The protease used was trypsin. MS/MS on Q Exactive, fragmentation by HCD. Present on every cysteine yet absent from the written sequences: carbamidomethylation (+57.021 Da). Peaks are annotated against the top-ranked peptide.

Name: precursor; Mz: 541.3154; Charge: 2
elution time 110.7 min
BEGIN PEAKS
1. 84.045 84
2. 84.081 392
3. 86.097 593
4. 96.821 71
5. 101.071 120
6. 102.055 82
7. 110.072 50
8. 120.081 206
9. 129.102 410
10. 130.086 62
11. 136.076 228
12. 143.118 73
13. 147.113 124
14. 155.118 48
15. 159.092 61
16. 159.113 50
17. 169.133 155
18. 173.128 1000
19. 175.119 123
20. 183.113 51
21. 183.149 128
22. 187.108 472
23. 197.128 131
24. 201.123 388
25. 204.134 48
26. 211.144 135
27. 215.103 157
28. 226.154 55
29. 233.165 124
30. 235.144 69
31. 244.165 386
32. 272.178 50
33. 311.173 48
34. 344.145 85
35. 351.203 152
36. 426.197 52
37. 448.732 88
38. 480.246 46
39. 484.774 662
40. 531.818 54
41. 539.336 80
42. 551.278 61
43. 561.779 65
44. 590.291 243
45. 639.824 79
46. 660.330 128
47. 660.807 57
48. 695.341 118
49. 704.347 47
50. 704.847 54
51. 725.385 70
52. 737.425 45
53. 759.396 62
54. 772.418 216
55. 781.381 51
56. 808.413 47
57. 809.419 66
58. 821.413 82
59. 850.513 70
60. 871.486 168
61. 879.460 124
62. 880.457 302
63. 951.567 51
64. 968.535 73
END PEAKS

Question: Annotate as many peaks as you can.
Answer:
147.113: y1
244.165: y2
272.178: y5 2+
772.418: y7
871.486: y8
968.535: y9
484.774: y9 2+
211.144: b2
725.385: b7
129.102: y1-H2O
130.086: y1-NH3
226.154: y2-H2O
183.149: a2
311.173: internal-PVN
426.197: internal-PVND
84.081: immonium K-NH3
86.097: immonium L/I

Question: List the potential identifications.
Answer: {"LPVNDSVLPK": "near certain"}

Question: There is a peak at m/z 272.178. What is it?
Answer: m/z 272.178 is identified as y5 2+, representing the last 5 residues (SVLPK), charge 2+.